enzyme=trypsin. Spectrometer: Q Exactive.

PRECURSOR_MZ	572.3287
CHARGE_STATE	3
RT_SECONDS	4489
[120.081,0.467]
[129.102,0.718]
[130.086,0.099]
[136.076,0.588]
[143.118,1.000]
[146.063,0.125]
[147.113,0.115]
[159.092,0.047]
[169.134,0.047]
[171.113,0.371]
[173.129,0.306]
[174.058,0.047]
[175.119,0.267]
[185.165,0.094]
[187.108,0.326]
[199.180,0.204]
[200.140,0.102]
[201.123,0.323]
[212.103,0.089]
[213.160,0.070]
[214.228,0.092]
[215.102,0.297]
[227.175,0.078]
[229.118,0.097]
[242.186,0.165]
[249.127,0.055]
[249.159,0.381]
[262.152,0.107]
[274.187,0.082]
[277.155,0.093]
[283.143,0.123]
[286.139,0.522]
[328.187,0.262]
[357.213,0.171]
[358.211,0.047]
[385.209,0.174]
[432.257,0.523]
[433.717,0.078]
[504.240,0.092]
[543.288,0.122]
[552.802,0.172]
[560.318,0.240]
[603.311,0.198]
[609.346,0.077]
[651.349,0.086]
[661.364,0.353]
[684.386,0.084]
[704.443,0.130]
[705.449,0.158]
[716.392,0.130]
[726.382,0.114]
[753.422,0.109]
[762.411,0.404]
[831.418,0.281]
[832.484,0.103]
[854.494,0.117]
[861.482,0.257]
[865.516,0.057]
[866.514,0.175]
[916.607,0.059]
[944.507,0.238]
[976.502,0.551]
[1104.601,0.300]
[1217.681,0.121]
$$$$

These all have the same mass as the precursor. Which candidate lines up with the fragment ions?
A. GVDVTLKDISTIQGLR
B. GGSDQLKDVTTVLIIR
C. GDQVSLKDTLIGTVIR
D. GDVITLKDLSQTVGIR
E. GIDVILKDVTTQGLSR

GIDVILKDVTTQGLSR, option E.

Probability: 0.99
Fragment matches: a2 143.118, b2 171.113, internal VT-CO 173.129, y1 175.119, internal VI-CO 185.165, internal DV-CO 187.108, internal IL-CO 199.180, internal VT 201.123, internal VI 213.160, internal DV 215.102, internal IL 227.175, internal ID 229.118, internal LK 242.186, y2 262.152, b3 286.139, internal IDV 328.187, a4 357.213, y3-NH3 358.211, b4 385.209, y4 432.257, y5-NH3 543.288, y10^2 552.802, y5 560.318, y11^2 609.346, y6 661.364, y7 762.411, b8 854.494, y8 861.482, y9 976.502, y10 1104.601, y11 1217.681